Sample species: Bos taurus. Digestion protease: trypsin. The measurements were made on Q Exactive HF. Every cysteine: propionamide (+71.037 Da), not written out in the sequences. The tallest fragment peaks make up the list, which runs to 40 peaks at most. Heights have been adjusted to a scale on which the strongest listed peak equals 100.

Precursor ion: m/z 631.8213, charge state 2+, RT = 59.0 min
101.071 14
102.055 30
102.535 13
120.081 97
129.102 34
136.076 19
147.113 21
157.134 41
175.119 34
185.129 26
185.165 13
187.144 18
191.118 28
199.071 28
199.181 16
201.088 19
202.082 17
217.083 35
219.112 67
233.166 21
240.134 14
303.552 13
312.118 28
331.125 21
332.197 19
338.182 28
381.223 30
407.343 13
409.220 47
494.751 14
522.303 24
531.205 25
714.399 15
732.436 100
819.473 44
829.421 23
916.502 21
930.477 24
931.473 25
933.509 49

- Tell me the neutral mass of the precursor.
  M = (m/z − 1.00728) × 2 = 1261.628 Da.

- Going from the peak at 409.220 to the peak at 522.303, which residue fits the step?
  The difference is 113.083, which corresponds to leucine or isoleucine (L/I), residue mass 113.084.

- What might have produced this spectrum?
  (ac)-ASENSPLLAYR
Assignment confidence: 99%
Other contenders: nothing close

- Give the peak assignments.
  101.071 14 none
102.055 30 E immonium
102.535 13 none
120.081 97 none
129.102 34 none
136.076 19 Y immonium
147.113 21 none
157.134 41 none
175.119 34 y1
185.129 26 none
185.165 13 none
187.144 18 none
191.118 28 none
199.071 28 none
199.181 16 none
201.088 19 b2
202.082 17 none
217.083 35 none
219.112 67 none
233.166 21 none
240.134 14 none
303.552 13 none
312.118 28 b3-H2O
331.125 21 internal-SEN
332.197 19 none
338.182 28 y2
381.223 30 none
407.343 13 none
409.220 47 y3
494.751 14 none
522.303 24 y4
531.205 25 b5
714.399 15 none
732.436 100 y6
819.473 44 y7
829.421 23 none
916.502 21 none
930.477 24 none
931.473 25 none
933.509 49 y8

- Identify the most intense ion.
  m/z 732.436, ion y6, the last 6 residues (PLLAYR), charge 1+.

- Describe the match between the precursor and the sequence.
  The calculated m/z is 631.8224, so the error is -1.8 ppm.

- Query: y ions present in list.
  y1, y2, y3, y4, y6, y7 and y8.

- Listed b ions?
  b2 and b5.